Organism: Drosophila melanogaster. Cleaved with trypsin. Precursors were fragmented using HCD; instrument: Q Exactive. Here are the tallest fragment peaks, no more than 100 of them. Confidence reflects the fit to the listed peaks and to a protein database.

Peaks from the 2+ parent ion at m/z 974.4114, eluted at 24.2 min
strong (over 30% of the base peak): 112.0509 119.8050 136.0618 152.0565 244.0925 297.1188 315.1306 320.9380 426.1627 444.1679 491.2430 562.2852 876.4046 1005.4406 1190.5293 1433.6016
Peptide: EANEANEANEANEANETK
Confidence in the match: high
Modifications: none
Precursor mass error: -0.4 ppm
Matched intensity: 69%
Cleavages seen: 8 of 17
Protein match: GH15225p (Ulp1, Q9VWK5)
Species: Drosophila melanogaster
Precursor neutral mass: 1946.808 Da
Residues the ladder does not order: E1-N3, N6-E7, A8-N9, A11-E13, N15-K18
Assignments:
- int(NE), 244.0925
- b_3-H2O, 297.1188
- b_3, 315.1306
- b_4-H2O, 426.1627
- b_4, 444.1679
- y_4, 491.2430
- y_5, 562.2852
- y_8, 876.4046
- y_9, 1005.4406
- y_11, 1190.5293
- y_13, 1433.6016